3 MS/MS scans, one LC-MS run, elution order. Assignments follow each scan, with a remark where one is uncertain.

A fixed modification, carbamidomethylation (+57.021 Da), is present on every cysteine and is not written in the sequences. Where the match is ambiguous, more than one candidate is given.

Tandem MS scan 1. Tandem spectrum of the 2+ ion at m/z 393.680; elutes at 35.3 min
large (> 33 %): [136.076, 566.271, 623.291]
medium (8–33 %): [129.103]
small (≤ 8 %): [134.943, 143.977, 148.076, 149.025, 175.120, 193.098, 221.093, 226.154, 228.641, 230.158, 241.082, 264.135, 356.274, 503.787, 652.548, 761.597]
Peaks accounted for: 136.076 = imm Y; 175.120 = y1; 193.098 = a2; 221.093 = b2; 566.271 = y6; 623.291 = y7
Top hit: YGGGGYGR
Est. probability: 45%
Neutral mass: 785.345 Da

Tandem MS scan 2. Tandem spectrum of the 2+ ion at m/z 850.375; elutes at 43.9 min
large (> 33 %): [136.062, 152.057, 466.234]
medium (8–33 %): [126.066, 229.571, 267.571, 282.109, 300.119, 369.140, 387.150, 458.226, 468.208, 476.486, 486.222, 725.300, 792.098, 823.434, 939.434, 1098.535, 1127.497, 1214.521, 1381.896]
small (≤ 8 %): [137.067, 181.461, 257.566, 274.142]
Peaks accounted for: -
Top hit: unassigned
Neutral mass: 1698.735 Da

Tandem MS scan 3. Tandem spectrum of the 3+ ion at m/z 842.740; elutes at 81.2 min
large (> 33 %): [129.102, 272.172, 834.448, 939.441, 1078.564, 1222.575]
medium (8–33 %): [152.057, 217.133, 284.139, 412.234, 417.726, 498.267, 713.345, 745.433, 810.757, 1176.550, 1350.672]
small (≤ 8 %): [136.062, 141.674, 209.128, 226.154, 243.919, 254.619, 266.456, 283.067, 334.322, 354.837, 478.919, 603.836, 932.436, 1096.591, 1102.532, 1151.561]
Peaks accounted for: 209.128 = b2-NH3; 226.154 = b2; 272.172 = y2; 284.139 = int PW; 412.234 = int PWK; 417.726 = y8-H3PO4^2; 498.267 = y4; 603.836 = y11-H3PO4^2; 713.345 = b7; 834.448 = y8-H3PO4; 939.441 = b9; 1078.564 = y10-H3PO4; 1176.550 = y10; 1222.575 = b11; 1350.672 = b12
Top hit: KPSPSESPEPWKPFPAVS(ph)PEPR
Est. probability: 90%
Calculated monoisotopic mass: 2525.1992 Da | Source protein: Chromosome alignment-maintaining phosphoprotein 1 (CHAMP1, Q96JM3) | Species: Homo sapiens | Neutral mass: 2525.198 Da

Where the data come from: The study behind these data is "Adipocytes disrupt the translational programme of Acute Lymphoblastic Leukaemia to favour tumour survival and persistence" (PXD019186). Sample from Homo sapiens. Recorded for this sample: strain: Nalm-6; material: leukaemia cells isolated from co-culture; health: acute lymphoblastic leukaemia; medium: RPMI 1640 with 10% FBS; extract: phosphopeptides (TiO2 enrichment). Enzymatic digestion was performed using trypsin. Spectrometer: Q Exactive.